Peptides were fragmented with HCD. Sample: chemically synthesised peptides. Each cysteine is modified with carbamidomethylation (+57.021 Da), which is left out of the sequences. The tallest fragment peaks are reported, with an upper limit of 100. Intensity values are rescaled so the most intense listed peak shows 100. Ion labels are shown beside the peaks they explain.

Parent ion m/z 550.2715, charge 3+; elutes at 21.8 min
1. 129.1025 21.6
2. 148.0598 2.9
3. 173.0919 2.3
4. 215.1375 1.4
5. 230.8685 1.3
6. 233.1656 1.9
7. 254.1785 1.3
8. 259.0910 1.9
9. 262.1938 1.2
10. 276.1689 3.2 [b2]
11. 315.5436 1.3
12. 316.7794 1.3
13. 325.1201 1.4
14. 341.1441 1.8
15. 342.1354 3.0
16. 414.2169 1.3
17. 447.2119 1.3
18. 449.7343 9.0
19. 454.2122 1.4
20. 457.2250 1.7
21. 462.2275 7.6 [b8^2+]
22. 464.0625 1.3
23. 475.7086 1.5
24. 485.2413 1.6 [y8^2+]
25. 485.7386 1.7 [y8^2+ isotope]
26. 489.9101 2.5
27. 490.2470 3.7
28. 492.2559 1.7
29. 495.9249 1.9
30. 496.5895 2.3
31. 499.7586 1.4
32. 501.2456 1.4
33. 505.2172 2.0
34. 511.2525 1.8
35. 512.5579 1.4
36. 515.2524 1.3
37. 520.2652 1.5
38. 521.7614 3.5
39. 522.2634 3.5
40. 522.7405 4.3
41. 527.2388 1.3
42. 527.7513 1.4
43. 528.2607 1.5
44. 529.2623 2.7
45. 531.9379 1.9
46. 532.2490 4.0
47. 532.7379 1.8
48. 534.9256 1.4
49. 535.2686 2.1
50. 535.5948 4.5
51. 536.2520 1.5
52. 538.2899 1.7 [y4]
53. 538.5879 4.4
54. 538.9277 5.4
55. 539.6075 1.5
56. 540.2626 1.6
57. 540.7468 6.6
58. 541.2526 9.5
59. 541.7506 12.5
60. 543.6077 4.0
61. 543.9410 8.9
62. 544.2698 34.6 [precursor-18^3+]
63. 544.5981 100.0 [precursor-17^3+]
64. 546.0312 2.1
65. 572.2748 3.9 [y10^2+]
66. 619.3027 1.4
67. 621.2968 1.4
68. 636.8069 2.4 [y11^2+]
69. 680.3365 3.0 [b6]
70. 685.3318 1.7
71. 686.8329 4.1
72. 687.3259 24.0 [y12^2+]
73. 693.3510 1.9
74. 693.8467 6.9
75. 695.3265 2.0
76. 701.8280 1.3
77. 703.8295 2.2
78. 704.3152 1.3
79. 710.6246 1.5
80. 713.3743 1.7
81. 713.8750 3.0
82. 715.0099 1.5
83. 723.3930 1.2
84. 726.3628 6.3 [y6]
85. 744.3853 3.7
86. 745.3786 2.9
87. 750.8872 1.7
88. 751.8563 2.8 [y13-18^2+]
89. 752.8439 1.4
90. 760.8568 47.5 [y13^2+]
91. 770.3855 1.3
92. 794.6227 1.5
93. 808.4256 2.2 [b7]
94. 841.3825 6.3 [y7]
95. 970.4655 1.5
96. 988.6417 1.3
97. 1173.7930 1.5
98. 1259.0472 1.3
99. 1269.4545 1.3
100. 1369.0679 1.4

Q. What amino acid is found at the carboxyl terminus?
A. Y, that is, tyrosine.

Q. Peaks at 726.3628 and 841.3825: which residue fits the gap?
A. Taking the difference yields 115.0197, in agreement with aspartate (D), residue mass 115.0269.

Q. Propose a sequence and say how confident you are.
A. KFTESSKDGMTRVY (very strong)

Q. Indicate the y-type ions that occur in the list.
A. y4, y6, y7, y8, y10, y11, y12 and y13.

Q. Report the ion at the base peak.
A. Peak at m/z 544.5981, assigned precursor-17^3+: the whole peptide after loss of ammonia.

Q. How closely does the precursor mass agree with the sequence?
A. Error 0.0 ppm vs. calculated m/z 550.2715.

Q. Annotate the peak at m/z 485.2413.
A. m/z 485.2413: y8^2+, the last 8 residues (KDGMTRVY), charge 2+.